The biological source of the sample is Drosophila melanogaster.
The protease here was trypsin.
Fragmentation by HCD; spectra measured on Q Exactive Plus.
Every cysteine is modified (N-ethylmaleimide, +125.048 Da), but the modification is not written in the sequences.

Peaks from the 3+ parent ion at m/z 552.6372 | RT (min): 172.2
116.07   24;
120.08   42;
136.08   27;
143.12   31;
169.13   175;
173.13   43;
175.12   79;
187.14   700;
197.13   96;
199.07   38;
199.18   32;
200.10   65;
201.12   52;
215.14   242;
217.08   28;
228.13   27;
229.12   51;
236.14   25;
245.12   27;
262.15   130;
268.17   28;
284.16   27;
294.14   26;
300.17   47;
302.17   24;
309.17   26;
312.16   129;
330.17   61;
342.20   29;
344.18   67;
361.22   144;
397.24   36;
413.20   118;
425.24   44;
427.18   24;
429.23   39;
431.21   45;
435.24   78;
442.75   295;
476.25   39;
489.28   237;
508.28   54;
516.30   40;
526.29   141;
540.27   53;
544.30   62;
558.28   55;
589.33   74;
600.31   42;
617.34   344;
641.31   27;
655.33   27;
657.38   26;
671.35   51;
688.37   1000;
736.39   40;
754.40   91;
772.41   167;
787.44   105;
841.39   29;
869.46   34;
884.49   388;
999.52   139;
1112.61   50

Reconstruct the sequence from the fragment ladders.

The precursor's neutral mass is 1654.890 Da, given m/z 552.6372 and charge 3+.

Start at 19.018 (water plus a proton) and follow the y series from the C-terminus:
y1 175.12: +156.10 = R
y2 262.15: +87.03 = S
y3 361.22: +99.07 = V
y4 489.28: +128.06 = Q
y5 617.34: +128.06 = Q
y6 688.37: +71.03 = A
y7 787.44: +99.07 = V
y8 884.49: +97.05 = P
y9 999.52: +115.03 = D
y10 1112.61: +113.09 = L/I
The last y ion falls 543.29 short of MH+, which corresponds to a stretch that the mass alone does not identify

The b ladder begins at 1.007 (a proton) and is read from the N-terminus:
b2 215.14: +214.13 = a gap, perhaps L/I + T
b3 344.18: +129.04 = E
b4 431.21: +87.03 = S
b5 544.30: +113.09 = L/I
b6 657.38: +113.08 = L/I
b7 772.41: +115.03 = D
b8 869.46: +97.05 = P

Partial sequence: (214.13 Da)ESLLDPVAQQVSR. Leu and Ile weigh the same, so both are written L.

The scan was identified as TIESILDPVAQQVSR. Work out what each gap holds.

214.13 = TI (calculated 214.132)
Total: 1654.889 Da calculated, 1654.890 Da from the precursor.

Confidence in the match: 99%
Assigned peaks: 688.37 y6, 187.14 a2, 884.49 y8, 617.34 y5, 442.75 y8^2, 215.14 b2, 489.28 y4, 772.41 b7, 361.22 y3, 526.29 b5-H2O, 999.52 y9, 262.15 y2, 312.16 internal DPV, 413.20 b4-H2O, 787.44 y7, 197.13 b2-H2O, 754.40 b7-H2O, 175.12 y1, 344.18 b3, 200.10 internal AQ, 544.30 b5, 330.17 internal IES, 201.12 internal SI, 229.12 internal LD, 671.35 y6-NH3, 1112.61 y10, 300.17 y5-H2O^2, 431.21 b4, 425.24 internal LDPV, 173.13 internal SI-CO, 600.31 y5-NH3, 516.30 a5, 429.23 internal SILD, 199.07 internal ES-H2O, 869.46 b8, 342.20 internal ILD, 268.17 internal PVA, 217.08 internal ES, 228.13 internal QV, 245.12 y2-NH3, 657.38 b6, 309.17 y5^2, 236.14 y4-H2O^2